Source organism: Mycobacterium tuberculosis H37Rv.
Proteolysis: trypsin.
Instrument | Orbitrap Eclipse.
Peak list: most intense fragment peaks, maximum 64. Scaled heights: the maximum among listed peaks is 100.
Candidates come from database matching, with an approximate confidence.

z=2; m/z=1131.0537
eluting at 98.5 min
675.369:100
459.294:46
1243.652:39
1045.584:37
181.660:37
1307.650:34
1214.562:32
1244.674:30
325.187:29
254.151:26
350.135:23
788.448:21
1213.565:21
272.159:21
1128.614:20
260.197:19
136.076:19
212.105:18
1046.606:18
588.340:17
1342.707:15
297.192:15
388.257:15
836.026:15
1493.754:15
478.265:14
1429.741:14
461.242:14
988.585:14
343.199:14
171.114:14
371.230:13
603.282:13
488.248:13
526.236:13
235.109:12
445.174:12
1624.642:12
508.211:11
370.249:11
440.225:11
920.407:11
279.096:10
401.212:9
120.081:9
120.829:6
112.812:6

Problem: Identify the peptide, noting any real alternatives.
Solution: LGTAYDFSVDM[Oxidation]GSLISEAQLK
Confidence: confident
Other candidates: none in contention

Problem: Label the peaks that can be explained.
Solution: immonium F at 120.081 | immonium Y at 136.076 | b2 at 171.114 | internal AY at 235.109 | b3-H2O at 254.151 | y2 at 260.197 | b3 at 272.159 | internal YD at 279.096 | b4-H2O at 325.187 | b4 at 343.199 | internal AYD at 350.135 | y3-H2O at 370.249 | y3-NH3 at 371.230 | y3 at 388.257 | y4 at 459.294 | b5-H2O at 488.248 | y5 at 588.340 | b6-H2O at 603.282 | y6 at 675.369 | y7 at 788.448 | y9 at 988.585 | y10 at 1045.584 | y12-CH4SO at 1243.652 | y12 at 1307.650 | y14 at 1493.754

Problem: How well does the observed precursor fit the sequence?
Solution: The expected m/z is 1131.0539, making the error -0.2 ppm.

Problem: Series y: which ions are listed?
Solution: y2, y3, y4, y5, y6, y7, y9, y10, y12 and y14.

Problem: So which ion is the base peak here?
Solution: m/z 675.369 corresponds to y6, i.e. the last 6 residues (SEAQLK), charge 1+.

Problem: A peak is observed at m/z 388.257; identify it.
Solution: m/z: 388.257 | Ion: y3 | Description: the last 3 residues (QLK), charge 1+